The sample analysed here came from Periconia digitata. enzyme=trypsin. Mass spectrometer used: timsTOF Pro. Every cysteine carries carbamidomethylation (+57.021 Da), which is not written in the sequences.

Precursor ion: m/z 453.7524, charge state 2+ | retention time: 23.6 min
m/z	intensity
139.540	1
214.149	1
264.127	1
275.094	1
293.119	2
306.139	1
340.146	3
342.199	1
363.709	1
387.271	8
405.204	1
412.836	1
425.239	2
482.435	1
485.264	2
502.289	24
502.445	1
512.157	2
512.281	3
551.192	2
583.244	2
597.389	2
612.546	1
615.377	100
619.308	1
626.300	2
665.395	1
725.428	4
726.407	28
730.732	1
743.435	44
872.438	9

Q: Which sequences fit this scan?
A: YQLDIVR (confidence 0.99)

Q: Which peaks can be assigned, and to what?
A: 387.27: y3; 502.29: y4; 615.38: y5; 743.44: y6; 485.26: y4-NH3; 725.43: y6-H2O; 726.41: y6-NH3; 363.71: y6-NH3++